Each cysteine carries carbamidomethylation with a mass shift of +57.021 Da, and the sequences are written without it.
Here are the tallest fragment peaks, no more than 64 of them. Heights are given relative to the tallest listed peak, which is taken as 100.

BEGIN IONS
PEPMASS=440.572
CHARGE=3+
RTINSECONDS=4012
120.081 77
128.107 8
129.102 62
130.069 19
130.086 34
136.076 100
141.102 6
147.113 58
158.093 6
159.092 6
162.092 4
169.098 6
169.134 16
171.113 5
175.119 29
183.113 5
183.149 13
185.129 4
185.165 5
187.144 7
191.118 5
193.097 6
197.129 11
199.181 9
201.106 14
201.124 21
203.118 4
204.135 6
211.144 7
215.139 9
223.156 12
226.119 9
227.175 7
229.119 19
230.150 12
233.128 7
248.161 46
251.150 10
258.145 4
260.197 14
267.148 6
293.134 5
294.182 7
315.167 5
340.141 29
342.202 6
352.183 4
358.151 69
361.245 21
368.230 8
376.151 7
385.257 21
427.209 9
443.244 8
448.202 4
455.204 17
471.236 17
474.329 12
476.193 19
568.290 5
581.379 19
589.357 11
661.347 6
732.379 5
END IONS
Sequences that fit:
#1 GYHIPYDLLTK (near certain, 99%)
Monoisotopic mass: 1318.6921 Da | Cleavages seen: 8 of 10 | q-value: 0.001 | Measured neutral mass: 1318.694 Da
Assigned peaks: 147.11 y1+ +K, 248.16 y2+ +T, 361.25 y3+ +L, 474.33 y4+ +L, 589.36 y5+ +D, 358.15 b3+ +GYH, 471.24 b4+ +I, 568.29 b5+ +P, 129.10 y1-H2O+, 130.09 y1-NH3+, 230.15 y2-H2O+, 340.14 b3-H2O+, 193.10 a2+, 443.24 a4+, 183.15 int. IP-CO, 187.14 int. LT-CO, 197.13 int. LT-H2O, 199.18 int. LL-CO, 201.12 int. DL-CO, 211.14 int. IP, 215.14 int. LT, 223.16 int. HI-CO, 227.18 int. LL, 229.12 int. DL, 251.15 int. HI, 342.20 int. DLL, 376.15 int. PYD, 136.08 imm Y

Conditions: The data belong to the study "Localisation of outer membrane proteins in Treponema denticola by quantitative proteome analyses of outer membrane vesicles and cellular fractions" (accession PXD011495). The sample was obtained from Treponema denticola ATCC 35405. Experimental condition: strain: ATCC 35405. Proteins were cut into peptides with trypsin. Run on Q Exactive, fragmented with HCD.